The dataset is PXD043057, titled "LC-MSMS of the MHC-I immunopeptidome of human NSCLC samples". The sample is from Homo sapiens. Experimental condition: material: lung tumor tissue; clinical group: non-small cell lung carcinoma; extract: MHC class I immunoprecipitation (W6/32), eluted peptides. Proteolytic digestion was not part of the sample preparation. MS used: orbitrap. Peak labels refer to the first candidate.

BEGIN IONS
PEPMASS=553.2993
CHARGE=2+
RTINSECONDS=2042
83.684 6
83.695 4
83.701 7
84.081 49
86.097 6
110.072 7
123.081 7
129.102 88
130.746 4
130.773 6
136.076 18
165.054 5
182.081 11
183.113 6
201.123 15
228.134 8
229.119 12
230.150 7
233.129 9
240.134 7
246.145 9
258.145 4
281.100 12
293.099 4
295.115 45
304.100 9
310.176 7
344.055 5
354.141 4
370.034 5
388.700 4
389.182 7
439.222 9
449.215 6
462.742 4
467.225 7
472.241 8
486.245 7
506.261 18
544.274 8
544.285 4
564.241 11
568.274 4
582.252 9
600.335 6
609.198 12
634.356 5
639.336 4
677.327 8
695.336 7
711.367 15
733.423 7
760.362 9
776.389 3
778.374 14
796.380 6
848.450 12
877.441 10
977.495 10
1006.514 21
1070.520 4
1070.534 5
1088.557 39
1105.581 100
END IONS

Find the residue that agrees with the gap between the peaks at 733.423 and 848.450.
The gap equals 115.027 and corresponds to aspartate (D), which has a residue mass of 115.027.

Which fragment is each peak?
immonium K-NH3 84.081 | immonium Y 136.076 | y2-H2O 228.134 | y2-NH3 229.119 | a2 230.150 | b2-H2O 240.134 | y2 246.145 | b2 258.145 | b4 472.241 | b8-NH3²⁺ 486.245 | y4 506.261 | b5 600.335 | y5 634.356 | y6 733.423 | y7 848.450 | y8 977.495

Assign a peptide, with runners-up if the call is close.
KEDVKPYQV
Probability: 0.99
Likely interfering peptide: EVTHDITKY/2 at m/z 553.28, with y1 182.081 | y2 310.176 | b4 467.225 | b5 582.252 | y5 639.336 | b6 695.336 | y6 776.389 | b7 796.380 | y7 877.441